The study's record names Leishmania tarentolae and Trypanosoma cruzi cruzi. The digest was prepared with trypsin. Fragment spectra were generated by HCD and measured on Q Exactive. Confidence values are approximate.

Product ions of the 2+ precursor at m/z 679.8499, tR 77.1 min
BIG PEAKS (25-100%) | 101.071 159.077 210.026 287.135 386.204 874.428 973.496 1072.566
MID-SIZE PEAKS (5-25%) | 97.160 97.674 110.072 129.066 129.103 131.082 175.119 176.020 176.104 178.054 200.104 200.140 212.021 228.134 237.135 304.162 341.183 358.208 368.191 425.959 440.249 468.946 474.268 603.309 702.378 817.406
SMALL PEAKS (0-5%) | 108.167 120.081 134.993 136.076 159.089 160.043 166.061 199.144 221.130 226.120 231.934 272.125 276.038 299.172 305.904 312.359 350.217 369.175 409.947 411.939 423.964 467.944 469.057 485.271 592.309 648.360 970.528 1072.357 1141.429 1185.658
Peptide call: SAQVVGDVEAVER
Posterior probability: 0.99
Modifications: none
Theoretical neutral mass: 1357.6838 Da
Precursor error: +1.1 ppm
Explained intensity: 69%
Backbone bonds with an ion: 10 of 12
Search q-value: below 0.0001
Protein: Pentacotripeptide-repeat region of PRORP domain-containing protein (LtaPh_2017200, A0A640KET7)
Position in protein: 397-409
Order not fixed by the main ion series: S1-A2, A10-V11
Peak annotations: 101.07 [imm Q] | 131.08 [a2] | 159.08 [b2] | 175.12 [y1] | 199.14 [int(VV)] | 200.10 [int(AQ)] | 200.14 [int(QV-CO)] | 228.13 [int(QV)] | 272.13 [int(VGD)] | 287.14 [b3] | 299.17 [int(AQV)] | 304.16 [y2] | 358.21 [a4] | 368.19 [b4-H2O] | 369.18 [b4-NH3] | 386.20 [b4] | 474.27 [y4] | 485.27 [b5] | 603.31 [y5] | 702.38 [y6] | 817.41 [y7] | 874.43 [y8] | 973.50 [y9] | 1072.57 [y10]